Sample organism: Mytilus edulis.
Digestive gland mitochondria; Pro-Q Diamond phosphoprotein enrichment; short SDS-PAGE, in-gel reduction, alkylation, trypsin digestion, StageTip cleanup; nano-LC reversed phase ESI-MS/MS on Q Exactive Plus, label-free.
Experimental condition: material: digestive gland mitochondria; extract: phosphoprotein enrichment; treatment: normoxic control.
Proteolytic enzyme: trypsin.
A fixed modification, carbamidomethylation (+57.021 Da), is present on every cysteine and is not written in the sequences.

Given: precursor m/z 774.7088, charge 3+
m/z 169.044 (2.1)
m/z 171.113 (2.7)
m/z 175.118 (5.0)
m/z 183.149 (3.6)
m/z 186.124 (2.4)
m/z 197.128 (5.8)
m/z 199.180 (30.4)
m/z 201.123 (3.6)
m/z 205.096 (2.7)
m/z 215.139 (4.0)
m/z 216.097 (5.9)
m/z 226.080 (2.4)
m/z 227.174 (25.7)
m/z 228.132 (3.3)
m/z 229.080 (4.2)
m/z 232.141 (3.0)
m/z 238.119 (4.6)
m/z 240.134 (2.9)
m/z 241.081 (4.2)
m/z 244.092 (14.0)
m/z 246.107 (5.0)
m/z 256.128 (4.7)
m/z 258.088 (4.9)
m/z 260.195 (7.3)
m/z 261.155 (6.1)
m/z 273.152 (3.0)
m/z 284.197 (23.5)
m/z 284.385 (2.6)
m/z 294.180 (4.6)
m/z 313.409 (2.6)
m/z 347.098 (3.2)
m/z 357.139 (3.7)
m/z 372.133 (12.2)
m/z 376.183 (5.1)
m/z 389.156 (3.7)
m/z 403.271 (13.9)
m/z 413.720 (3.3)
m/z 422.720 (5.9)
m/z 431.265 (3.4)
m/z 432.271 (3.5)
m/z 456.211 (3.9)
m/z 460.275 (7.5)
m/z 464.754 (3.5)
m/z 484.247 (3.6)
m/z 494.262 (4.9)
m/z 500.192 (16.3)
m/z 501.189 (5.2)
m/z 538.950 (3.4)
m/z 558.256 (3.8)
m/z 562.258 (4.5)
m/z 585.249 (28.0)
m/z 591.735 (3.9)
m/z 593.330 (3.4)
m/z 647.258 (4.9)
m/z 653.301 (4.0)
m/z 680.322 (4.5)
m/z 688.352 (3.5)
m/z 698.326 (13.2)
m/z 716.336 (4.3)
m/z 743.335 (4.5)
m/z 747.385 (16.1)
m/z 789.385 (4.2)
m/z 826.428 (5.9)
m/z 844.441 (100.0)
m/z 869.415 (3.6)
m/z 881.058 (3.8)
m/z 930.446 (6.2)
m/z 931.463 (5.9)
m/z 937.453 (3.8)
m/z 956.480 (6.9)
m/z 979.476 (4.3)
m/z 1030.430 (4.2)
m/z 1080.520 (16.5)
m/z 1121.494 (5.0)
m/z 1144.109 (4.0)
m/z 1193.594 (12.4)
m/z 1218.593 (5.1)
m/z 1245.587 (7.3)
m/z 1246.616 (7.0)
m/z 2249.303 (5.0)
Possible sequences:
1. ILGFPCNQFGSQEPGTEAEIK (near certain, 99%)
Formula: C102H156N26O34S
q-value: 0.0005
Precursor neutral mass: 2321.105 Da
Order not fixed by the main ion series: P5-C6, N7-Q8, G10-E13, G15-E17, A18-E19, I20-K21
Peak labels: LG internal at 171.113, a2 at 199.180, GF internal at 205.096, SQ internal at 216.097, b2 at 227.174, PGT-H2O internal at 238.119, PGT internal at 256.128, PC internal at 258.088, y2 at 260.195, b3 at 284.197, PCN internal at 372.133, a4 at 403.271, y8-H2O++ at 413.720, y8++ at 422.720, b4 at 431.265, y4 at 460.275, PCNQ internal at 500.192, PGTEAE internal at 585.249, PCNQF internal at 647.258, b6 at 688.352, y7 at 747.385, y8-H2O at 826.428, y8 at 844.441, b8 at 930.446, y12 at 1245.587